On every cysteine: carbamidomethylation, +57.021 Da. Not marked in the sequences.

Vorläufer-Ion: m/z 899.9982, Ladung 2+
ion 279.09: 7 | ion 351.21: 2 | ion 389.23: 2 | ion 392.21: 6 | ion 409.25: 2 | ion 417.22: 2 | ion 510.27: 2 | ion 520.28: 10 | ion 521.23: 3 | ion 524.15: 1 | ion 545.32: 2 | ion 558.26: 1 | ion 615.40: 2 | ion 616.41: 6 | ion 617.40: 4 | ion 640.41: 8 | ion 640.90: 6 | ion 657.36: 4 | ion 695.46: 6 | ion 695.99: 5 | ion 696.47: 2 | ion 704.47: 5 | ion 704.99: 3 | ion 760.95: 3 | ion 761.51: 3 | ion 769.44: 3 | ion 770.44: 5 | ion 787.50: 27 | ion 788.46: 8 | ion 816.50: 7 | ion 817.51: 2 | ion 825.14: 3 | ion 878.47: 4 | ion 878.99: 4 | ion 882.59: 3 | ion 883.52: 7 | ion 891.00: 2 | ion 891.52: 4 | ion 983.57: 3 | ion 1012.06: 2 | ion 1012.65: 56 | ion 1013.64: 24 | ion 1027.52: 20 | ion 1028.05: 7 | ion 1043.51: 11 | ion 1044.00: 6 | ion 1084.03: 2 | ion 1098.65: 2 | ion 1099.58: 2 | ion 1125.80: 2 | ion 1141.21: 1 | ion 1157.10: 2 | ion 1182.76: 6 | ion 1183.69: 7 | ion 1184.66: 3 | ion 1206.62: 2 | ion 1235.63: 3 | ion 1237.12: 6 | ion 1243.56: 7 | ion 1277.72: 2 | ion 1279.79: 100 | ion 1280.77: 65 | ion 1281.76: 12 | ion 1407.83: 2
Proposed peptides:
1. MFIQPGLPVTVAQLER, probability 99%
Calculated mass: 1797.9811 Da
Explained intensity: 71%
Bonds covered: 9 of 15
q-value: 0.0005
Fragment ions: 417.22 y3 +LER, 545.32 y4 +Q, 616.41 y5 +A, 816.50 y7 +TV, 1012.65 y9 +PV, 1182.76 y11 +GL, 1279.79 y12 +P, 640.41 y12++, 1407.83 y13 +Q, 704.47 y13++, 760.95 y14++ +I, 279.09 b2 +MF, 392.21 b3 +I, 520.28 b4 +Q, 617.40 b5 +P, 787.50 b7 +GL, 983.57 b9 +PV, 1183.69 b11 +TV, 657.36 b6-NH3, 769.44 b7-H2O, 770.44 b7-NH3, 521.23 b4 iso1, 788.46 b7 iso1, 817.51 y7 iso1, 1013.64 y9 iso1, 1184.66 b11 iso1, 1280.77 y12 iso1

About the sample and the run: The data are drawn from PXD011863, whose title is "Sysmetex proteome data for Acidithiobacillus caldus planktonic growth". Species sampled: Acidithiobacillus caldus. Sample details: material: planktonic cells. Digested with trypsin. Recorded on LTQ Orbitrap Elite. Fragment m/z values are accurate only to about 0.5.